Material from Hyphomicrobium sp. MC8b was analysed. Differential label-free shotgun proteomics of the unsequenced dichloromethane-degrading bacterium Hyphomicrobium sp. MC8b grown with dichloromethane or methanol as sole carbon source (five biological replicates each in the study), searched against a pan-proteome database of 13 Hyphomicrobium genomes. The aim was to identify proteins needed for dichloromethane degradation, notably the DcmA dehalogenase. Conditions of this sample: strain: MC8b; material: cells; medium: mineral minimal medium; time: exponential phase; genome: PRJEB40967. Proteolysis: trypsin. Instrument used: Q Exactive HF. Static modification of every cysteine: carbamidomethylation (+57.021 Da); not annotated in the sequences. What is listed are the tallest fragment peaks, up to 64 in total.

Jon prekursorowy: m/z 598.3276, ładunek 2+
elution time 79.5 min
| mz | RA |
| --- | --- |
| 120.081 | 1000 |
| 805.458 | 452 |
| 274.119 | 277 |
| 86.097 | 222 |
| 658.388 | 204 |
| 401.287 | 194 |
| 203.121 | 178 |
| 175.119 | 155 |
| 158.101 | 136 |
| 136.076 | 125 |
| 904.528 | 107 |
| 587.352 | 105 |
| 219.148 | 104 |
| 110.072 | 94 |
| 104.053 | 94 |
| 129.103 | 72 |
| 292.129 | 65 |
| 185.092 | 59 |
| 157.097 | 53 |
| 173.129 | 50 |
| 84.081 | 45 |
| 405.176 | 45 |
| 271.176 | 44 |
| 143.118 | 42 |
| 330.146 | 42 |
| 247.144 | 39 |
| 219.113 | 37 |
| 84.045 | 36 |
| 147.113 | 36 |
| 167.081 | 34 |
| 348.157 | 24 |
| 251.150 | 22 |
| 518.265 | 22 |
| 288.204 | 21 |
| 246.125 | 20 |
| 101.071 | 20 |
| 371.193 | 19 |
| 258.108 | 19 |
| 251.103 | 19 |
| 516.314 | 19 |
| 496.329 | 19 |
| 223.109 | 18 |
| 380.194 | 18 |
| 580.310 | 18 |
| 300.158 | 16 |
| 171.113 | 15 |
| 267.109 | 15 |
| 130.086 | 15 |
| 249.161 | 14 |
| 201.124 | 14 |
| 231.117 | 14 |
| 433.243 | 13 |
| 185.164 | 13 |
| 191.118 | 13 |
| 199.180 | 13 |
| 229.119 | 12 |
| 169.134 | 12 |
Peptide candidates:
#1 GSFVFAADLLR | firm, 99%
Backbone bonds with an ion: 8 of 10
Fragment ions: 86.10 = imm. L/I, 120.08 = imm. F, 175.12 = y1+, 191.12 = int(FA-CO), 201.12 = int(DL-CO), 219.11 = int(FA), 219.15 = int(FV-CO), 229.12 = int(DL), 247.14 = int(FV), 258.11 = int(AAD), 271.18 = y2-NH3+, 274.12 = b3-H2O+, 288.20 = y2+, 292.13 = b3+, 300.16 = int(ADL), 371.19 = int(AADL), 401.29 = y3+, 405.18 = int(FAAD), 516.31 = y4+, 587.35 = y5+, 658.39 = y6+, 805.46 = y7+, 904.53 = y8+